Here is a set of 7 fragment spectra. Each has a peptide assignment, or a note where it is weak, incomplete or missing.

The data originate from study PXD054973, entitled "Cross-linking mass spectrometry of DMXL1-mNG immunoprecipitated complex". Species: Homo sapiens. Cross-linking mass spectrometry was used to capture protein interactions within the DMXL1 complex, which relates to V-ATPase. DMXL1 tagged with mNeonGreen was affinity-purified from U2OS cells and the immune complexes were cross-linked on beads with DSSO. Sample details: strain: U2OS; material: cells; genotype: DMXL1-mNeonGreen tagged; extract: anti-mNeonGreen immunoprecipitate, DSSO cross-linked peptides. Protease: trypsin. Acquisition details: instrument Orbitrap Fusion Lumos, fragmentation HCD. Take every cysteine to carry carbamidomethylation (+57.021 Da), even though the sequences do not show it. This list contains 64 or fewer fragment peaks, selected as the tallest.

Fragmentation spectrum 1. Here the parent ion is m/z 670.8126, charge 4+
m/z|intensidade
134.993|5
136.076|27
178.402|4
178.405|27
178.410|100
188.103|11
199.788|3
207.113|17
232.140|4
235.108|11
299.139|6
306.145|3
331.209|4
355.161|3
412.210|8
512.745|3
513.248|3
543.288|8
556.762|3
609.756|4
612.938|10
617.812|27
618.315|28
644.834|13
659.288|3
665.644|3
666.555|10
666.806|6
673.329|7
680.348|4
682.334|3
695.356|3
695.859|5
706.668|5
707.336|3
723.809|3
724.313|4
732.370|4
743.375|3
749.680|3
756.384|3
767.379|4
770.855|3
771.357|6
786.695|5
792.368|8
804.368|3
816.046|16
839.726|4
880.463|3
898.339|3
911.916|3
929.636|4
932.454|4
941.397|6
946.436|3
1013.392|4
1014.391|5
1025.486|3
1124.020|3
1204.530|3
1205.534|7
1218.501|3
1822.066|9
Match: YAAQENLEYNVEPQEISHPDVGR + a sodium ion in place of a proton (+21.982 Da) (site open)
Match confidence: high, 90%
Taxon: Homo sapiens
Interpreted peaks: 136.076 is immonium Y, 207.113 is a2, 232.140 is y2, 235.108 is b2, 306.145 is b3, 331.209 is y3, 355.161 is internal-EPQ, 412.210 is y11^3+, 543.288 is y5, 617.812 is y11^2+, 618.315 is y11^2+ 13C, 666.555 is parent-17^4+, 666.806 is parent-17^4+ 13C, 673.329 is y12-18^2+, 680.348 is y6, 682.334 is y12^2+, 749.680 is y19^3+, 767.379 is y7, 792.368 is y20^3+, 816.046 is y21^3+, 839.726 is y22^3+, 880.463 is y8, 941.397 is b8, 1124.020 is y19^2+, 1218.501 is b10

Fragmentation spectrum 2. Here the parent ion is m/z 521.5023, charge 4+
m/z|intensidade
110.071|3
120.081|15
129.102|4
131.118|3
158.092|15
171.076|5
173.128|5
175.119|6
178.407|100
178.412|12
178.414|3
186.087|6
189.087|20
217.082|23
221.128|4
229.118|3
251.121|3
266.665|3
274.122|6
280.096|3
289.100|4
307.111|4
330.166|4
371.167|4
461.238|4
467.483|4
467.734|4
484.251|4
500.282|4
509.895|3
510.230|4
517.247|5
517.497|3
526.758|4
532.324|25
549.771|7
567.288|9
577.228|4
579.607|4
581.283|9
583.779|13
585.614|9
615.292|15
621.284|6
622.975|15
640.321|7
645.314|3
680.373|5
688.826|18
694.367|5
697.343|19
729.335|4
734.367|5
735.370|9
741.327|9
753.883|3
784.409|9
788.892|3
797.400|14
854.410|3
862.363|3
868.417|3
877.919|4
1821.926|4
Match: SELCSLNINMHHDPFLR
Match confidence: very high, 99%
Precursor mass error: +1.2 ppm | Taxon: Homo sapiens
Interpreted peaks: 110.071 is immonium H, 120.081 is immonium F, 158.092 is y1-17, 175.119 is y1, 189.087 is a2, 217.082 is b2, 266.665 is y4^2+, 274.122 is internal-LC, 330.166 is b3, 461.238 is y7^2+, 467.483 is y15^4+, 467.734 is y15^4+ 13C, 517.247 is parent-17^4+, 517.497 is parent-17^4+ 13C, 526.758 is y8^2+, 532.324 is y4, 577.228 is b5, 583.779 is y9^2+, 622.975 is y15^3+, 640.321 is y10^2+, 688.826 is y11-17^2+, 697.343 is y11^2+, 753.883 is y12^2+, 784.409 is y6, 788.892 is y13-17^2+, 797.400 is y13^2+, 868.417 is y14-18^2+

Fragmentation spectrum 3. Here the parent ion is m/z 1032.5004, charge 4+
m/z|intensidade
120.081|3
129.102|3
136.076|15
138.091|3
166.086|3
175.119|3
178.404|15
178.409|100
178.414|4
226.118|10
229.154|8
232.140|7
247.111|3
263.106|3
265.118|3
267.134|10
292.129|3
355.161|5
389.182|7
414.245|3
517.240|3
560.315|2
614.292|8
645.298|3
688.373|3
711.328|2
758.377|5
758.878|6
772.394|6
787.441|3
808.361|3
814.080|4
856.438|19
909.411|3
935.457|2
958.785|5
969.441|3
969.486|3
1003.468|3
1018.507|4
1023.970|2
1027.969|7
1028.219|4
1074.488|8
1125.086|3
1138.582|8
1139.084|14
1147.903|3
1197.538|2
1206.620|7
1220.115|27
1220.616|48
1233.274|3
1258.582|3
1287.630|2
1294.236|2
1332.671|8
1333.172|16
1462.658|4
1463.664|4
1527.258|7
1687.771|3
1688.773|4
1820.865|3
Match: RIGRFGYGYGPYQPVPEQ(+0.98)PLYPQPYQPQYQQYTF
Match confidence: low, 45%
Other contenders: RIGRFGYGYGPYQPVPEQPLYPQ(+0.98)PYQPQYQQYTF (very low, 25%); RIGRFGYGYGPYQPVPEQPLYPQPYQ(+0.98)PQYQQYTF (very low, 15%)
Taxon: Homo sapiens
Interpreted peaks for the first candidate: 120.081 is immonium F, 136.076 is immonium Y, 166.086 is y1, 267.134 is y2, 389.182 is internal-PYQ, 517.240 is internal-QPYQ, 614.292 is internal-PQPYQ, 645.298 is internal-PQYQQ, 758.377 is b13^2+, 758.878 is b13^2+ 13C, 808.361 is internal-PQYQQY, 814.080 is b21^3+, 856.438 is b15^2+, 969.486 is b17^2+, 1018.507 is b26^3+, 1074.488 is y8, 1139.084 is b20^2+, 1147.903 is b29^3+, 1206.620 is b11-18, 1220.616 is b21^2+, 1233.274 is b31^3+, 1287.630 is b32^3+, 1333.172 is b23^2+, 1462.658 is y11, 1463.664 is y11 13C, 1527.258 is b26^2+, 1687.771 is y13, 1688.773 is y13 13C

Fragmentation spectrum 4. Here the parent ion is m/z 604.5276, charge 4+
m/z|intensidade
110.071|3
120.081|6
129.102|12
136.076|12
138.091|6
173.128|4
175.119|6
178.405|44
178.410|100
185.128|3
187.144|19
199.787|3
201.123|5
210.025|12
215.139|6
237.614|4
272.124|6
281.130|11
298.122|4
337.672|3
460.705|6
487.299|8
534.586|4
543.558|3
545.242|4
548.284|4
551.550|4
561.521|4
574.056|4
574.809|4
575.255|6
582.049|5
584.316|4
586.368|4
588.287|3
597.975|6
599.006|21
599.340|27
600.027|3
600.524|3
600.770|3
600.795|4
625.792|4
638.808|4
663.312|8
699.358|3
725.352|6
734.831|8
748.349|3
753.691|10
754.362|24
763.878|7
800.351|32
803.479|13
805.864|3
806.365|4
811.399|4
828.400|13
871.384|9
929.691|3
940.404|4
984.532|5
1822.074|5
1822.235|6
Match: HAQHSLMDGYCMFNHVAVAAR
Match confidence: high, 90%
Precursor mass error: -0.7 ppm | Taxon: Homo sapiens
Interpreted peaks: 110.071 is immonium H, 120.081 is immonium F, 136.076 is immonium Y, 175.119 is y1, 237.614 is b4^2+, 272.124 is b5-18^2+, 281.130 is b5^2+, 337.672 is b6^2+, 460.705 is b8^2+, 487.299 is y5, 586.368 is y6, 600.027 is parent-18^4+, 748.349 is y13^2+, 805.864 is y14^2+, 806.365 is y14^2+ 13C, 871.384 is y15^2+, 984.532 is y9

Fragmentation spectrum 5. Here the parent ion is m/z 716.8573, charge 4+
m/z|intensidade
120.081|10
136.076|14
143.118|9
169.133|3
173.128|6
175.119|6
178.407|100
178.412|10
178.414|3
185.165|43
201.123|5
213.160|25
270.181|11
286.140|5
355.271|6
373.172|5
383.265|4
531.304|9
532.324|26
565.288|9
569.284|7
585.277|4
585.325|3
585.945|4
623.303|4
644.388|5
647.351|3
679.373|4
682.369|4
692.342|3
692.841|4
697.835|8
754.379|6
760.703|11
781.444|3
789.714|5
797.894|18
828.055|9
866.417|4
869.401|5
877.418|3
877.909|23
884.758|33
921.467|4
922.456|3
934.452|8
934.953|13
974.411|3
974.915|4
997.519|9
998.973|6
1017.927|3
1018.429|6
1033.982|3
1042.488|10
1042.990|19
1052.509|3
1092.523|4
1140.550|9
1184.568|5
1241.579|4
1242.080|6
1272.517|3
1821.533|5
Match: VLGIDSPVSELCSLNIN(+0.98)MHHDPFLR
Match confidence: low, 50%
Other contenders: VLGIDSPVSELCSLN(+0.98)INMHHDPFLR (low, 45%)
Taxon: Homo sapiens
Interpreted peaks for the first candidate: 120.081 is immonium F, 173.128 is internal-SL-28, 175.119 is y1, 185.165 is a2, 201.123 is internal-SL, 213.160 is b2, 270.181 is b3, 286.140 is internal-GID, 355.271 is a4, 373.172 is internal-GIDS, 383.265 is b4, 532.324 is y4, 585.325 is b6, 623.303 is y15^3+, 647.351 is y5, 697.835 is y11^2+, 754.379 is y12^2+, 760.703 is y19^3+, 781.444 is b8, 789.714 is y20^3+, 797.894 is y13^2+, 828.055 is y21^3+, 869.401 is y14-17^2+, 877.909 is y14^2+, 884.758 is y23^3+, 921.467 is y7, 922.456 is y24^3+, 934.452 is y15^2+, 934.953 is y15^2+ 13C, 997.519 is b10, 998.973 is y16^2+, 1033.982 is y17-17^2+, 1042.488 is y17^2+, 1042.990 is y17^2+ 13C, 1052.509 is y8, 1140.550 is y19^2+, 1241.579 is y21^2+, 1242.080 is y21^2+ 13C

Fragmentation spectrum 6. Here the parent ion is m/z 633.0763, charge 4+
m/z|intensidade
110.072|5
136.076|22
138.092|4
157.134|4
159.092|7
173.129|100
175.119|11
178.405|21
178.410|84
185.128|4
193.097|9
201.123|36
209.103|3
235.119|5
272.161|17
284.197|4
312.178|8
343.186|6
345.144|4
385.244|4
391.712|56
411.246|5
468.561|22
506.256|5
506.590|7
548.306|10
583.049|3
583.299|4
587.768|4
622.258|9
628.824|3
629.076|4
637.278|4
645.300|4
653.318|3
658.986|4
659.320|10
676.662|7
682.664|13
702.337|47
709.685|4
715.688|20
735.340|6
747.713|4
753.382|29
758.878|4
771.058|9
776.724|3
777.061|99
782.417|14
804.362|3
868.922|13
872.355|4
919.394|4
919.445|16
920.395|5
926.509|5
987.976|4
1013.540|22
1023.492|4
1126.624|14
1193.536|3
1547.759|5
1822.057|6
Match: SLALVAHTGYLP(+15.99)HQQDPHHVHR
Match confidence: low, 45%
Other contenders: SLALVAHTGYLPH(+15.99)QQDPHHVHR (very low, 30%)
Interpreted peaks for the first candidate: 110.072 is immonium H, 136.076 is immonium Y, 157.134 is internal-LA-28, 173.129 is a2, 175.119 is y1, 185.128 is internal-LA, 201.123 is b2, 209.103 is internal-AH, 235.119 is internal-PH, 272.161 is b3, 284.197 is internal-ALV, 312.178 is y2, 343.186 is y5^2+, 385.244 is b4, 391.712 is y6^2+, 411.246 is y3, 468.561 is y11^3+, 506.256 is y12^3+, 506.590 is y12^3+ 13C, 548.306 is y4, 583.049 is y20^4+, 583.299 is b16^3+, 622.258 is internal-P(+15.99)HQQD, 628.824 is parent-17^4+, 629.076 is parent-17^4+ 13C, 658.986 is y16^3+, 682.664 is y17^3+, 702.337 is y11^2+, 715.688 is y18^3+, 753.382 is y19^3+, 758.878 is y12^2+, 777.061 is y20^3+, 782.417 is y6, 868.922 is y14^2+, 919.445 is y15^2+, 987.976 is y16^2+, 1013.540 is b10, 1023.492 is y17^2+, 1126.624 is b11

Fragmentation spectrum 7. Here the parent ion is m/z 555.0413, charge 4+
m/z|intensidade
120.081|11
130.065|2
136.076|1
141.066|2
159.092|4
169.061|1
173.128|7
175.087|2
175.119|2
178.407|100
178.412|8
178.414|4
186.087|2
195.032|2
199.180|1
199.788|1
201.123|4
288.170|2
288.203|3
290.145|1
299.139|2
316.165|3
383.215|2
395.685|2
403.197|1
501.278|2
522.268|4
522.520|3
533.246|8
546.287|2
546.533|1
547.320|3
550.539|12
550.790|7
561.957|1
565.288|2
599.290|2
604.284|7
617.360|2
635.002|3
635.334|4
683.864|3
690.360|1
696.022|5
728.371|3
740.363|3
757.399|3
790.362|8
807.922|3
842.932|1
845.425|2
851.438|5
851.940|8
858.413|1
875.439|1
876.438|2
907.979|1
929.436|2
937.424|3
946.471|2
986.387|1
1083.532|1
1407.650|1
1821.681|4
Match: IW(+15.99)SLSTFGLLHTFVSEHAR
Match confidence: moderate, 75%
Interpreted peaks: 120.081 is immonium F, 159.092 is immonium W, 175.119 is y1, 288.170 is a2, 316.165 is b2, 383.215 is y3, 403.197 is b3, 550.539 is parent-18^4+, 550.790 is parent-17^4+, 599.290 is y5, 683.864 is y12^2+, 757.399 is y13^2+, 807.922 is y14^2+, 842.932 is y15-17^2+, 845.425 is y7, 907.979 is y16^2+, 946.471 is y8, 1083.532 is y9